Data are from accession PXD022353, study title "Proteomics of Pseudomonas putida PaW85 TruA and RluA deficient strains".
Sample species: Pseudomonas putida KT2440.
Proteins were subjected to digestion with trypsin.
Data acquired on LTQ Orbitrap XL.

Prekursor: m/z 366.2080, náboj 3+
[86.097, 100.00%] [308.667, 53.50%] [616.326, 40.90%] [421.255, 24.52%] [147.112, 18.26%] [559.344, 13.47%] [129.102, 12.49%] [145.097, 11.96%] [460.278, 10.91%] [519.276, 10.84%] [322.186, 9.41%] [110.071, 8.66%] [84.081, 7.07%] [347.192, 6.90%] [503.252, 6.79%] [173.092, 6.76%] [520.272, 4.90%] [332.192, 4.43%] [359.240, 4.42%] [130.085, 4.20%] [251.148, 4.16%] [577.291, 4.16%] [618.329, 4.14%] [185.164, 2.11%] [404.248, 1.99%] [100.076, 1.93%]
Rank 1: HIAVVGSTGAGK - 0.99
PTMs: none | Calculated monoisotopic mass: 1095.6037 Da | Mass error: -1.4 ppm | Bond coverage: 7 of 11 | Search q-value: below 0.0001 | Measured neutral mass: 1095.602 Da
Identified fragments:
[86.097, 100.00%] [imm(L/I)] [308.667, 53.50%] [none] [616.326, 40.90%] [none] [421.255, 24.52%] [b4] [147.112, 18.26%] [y1] [559.344, 13.47%] [none] [129.102, 12.49%] [y1-H2O] [145.097, 11.96%] [none] [460.278, 10.91%] [none] [519.276, 10.84%] [none] [322.186, 9.41%] [b3] [110.071, 8.66%] [imm(H)] [84.081, 7.07%] [imm(K-NH3)] [347.192, 6.90%] [none] [503.252, 6.79%] [none] [173.092, 6.76%] [none] [520.272, 4.90%] [y6] [332.192, 4.43%] [y4] [359.240, 4.42%] [none] [130.085, 4.20%] [y1-NH3] [251.148, 4.16%] [b2] [577.291, 4.16%] [y7] [618.329, 4.14%] [none] [185.164, 2.11%] [none] [404.248, 1.99%] [none] [100.076, 1.93%] [none]